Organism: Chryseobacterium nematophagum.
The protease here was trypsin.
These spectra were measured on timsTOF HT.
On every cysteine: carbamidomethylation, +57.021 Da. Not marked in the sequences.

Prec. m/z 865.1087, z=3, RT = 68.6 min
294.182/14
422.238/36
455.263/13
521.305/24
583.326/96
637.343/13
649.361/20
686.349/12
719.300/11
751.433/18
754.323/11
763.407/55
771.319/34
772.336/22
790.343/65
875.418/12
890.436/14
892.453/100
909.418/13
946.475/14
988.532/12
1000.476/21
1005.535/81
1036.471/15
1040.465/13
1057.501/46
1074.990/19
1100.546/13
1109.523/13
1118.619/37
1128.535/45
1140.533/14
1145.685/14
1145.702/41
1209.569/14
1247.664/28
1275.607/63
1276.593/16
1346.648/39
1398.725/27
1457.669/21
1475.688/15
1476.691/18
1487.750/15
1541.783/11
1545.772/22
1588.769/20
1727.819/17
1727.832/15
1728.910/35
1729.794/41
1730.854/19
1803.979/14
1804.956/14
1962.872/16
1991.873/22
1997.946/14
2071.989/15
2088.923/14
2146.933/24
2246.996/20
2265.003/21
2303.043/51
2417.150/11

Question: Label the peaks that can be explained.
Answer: 294.182 -> y2, 422.238 -> y3, 521.305 -> y4, 649.361 -> y5, 763.407 -> y6, 892.453 -> y7, 1005.535 -> y8, 1118.619 -> y9, 1247.664 -> y10, 1803.979 -> y16, 988.532 -> y18++, 719.300 -> b7, 790.343 -> b8, 1000.476 -> b10, 1057.501 -> b11, 1128.535 -> b12, 1275.607 -> b13, 1346.648 -> b14, 1475.688 -> b15, 1588.769 -> b16, 875.418 -> y7-NH3, 772.336 -> b8-H2O, 1457.669 -> b15-H2O, 1100.546 -> a12, 1476.691 -> b15 M+1

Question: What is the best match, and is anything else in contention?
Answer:
1) TLEGGCTAPIGAFAEIIENQVQFK	99%